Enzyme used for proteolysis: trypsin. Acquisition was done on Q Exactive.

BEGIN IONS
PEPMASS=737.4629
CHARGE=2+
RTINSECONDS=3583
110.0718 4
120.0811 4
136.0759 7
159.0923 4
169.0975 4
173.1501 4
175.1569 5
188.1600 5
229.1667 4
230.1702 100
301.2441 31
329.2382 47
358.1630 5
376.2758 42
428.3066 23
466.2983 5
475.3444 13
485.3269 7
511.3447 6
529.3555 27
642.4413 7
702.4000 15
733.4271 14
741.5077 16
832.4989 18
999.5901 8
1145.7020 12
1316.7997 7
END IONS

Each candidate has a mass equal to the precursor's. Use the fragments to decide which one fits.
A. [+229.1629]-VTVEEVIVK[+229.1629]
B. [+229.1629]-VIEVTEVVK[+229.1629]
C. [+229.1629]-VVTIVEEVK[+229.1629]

C
Totals of matched b and y ions: 6 for A, 5 for B and 11 for C.

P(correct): 99%
Peak identities:
* 230.17 = intact tag
* 301.24 = a1
* 329.24 = b1
* 358.16 = int(VEE)
* 376.28 = y1
* 428.31 = b2
* 475.34 = y2
* 511.34 = b3-H2O
* 529.36 = b3
* 642.44 = b4
* 733.43 = y4
* 741.51 = b5
* 832.50 = y5
* 999.59 = b7
* 1145.70 = y8